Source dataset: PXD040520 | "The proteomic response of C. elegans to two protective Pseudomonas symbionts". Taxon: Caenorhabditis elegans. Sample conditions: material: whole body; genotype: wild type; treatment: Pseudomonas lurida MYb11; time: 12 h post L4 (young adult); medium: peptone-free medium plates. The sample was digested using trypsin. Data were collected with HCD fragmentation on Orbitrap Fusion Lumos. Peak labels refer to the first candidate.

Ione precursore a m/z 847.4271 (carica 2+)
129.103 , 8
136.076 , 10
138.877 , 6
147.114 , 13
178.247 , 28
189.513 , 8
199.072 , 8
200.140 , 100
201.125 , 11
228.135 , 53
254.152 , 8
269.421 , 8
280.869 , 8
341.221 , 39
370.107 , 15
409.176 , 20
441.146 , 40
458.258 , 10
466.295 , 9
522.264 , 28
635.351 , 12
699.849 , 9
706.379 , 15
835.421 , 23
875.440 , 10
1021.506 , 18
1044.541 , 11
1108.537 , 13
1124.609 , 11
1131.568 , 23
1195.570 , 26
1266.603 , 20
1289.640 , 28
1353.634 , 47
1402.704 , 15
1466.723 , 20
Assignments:
- y1 +K, 147.114
- y3 +M(ox)D, 409.176
- y4 +L, 522.264
- y5 +L, 635.351
- y6 +A, 706.379
- y7 +E, 835.421
- y8 +W, 1021.506
- y9 +S, 1108.537
- y10 +S, 1195.570
- y11 +A, 1266.603
- y12 +S, 1353.634
- y13 +L, 1466.723
- b2 +NL, 228.135
- b3 +L, 341.221
- y1-H2O, 129.103
- y9-CH4SO, 1044.541
- y10-CH4SO, 1131.568
- y12-CH4SO, 1289.640
- a2, 200.140
- internal LS, 201.125
Possible identities:
- NLLSASSWEALLM(ox)DK (0.99)
Modifications: oxidation on M13
Elemental formula: C74H120N18O25S
Monoisotopic mass: 1692.8393 Da
Precursor mass error: +0.2 ppm
Explained intensity: 72%
Backbone bonds with an ion: 12 of 14
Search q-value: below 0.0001
Source protein: DUF19 domain-containing protein (CELE_F53H4.2, Q93778)
Location: 60-74